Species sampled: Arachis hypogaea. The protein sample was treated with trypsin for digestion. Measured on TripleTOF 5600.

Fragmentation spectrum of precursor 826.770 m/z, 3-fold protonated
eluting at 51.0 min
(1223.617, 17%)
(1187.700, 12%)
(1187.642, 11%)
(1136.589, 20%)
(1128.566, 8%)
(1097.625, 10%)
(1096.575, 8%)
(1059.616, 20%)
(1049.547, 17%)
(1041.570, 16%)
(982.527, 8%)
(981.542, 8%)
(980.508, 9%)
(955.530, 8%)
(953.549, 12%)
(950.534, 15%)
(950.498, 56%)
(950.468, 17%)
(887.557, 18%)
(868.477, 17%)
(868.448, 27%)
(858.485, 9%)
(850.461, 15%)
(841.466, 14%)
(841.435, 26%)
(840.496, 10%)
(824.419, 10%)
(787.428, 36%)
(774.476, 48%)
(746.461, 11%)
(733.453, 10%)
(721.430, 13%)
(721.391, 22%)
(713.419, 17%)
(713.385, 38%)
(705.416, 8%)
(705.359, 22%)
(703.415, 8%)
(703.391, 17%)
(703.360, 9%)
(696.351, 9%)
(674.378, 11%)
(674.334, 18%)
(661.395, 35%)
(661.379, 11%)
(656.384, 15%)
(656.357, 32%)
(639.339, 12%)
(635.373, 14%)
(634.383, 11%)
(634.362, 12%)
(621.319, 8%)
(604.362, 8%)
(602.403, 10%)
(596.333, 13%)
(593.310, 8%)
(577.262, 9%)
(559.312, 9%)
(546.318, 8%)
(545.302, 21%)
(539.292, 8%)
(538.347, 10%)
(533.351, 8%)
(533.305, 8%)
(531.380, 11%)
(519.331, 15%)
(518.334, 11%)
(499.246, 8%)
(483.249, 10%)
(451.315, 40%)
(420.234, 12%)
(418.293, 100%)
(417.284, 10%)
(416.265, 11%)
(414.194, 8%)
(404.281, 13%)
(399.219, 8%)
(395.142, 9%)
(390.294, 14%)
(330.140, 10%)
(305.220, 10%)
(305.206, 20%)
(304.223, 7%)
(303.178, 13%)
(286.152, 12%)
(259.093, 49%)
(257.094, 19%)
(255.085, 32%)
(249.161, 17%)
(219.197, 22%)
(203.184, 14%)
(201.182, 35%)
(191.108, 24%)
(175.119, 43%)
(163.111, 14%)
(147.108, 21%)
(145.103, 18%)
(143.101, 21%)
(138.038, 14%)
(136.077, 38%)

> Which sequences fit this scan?
(+304.21)-IWGILGDQYSSIQGPPSSIR
How sure: near certain, 99%

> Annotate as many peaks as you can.
175.12 -> y1; 559.31 -> y5; 656.38 -> y6; 713.39 -> y7; 841.47 -> y8; 1041.57 -> y10; 418.29 -> b1; 661.40 -> b3; 774.48 -> b4; 887.56 -> b5; 1059.62 -> b7; 639.34 -> y6-17; 824.42 -> y8-17; 414.19 -> LGDQ internal; 136.08 -> Imm-Y
Probably co-isolated: (+304.21)-LTDSFLDGTSSVYLEELQR (3+, m/z 826.42): 303.18 -> y2; 545.30 -> y4; 787.43 -> y6; 1096.58 -> b7; 1136.59 -> y9; 1223.62 -> y10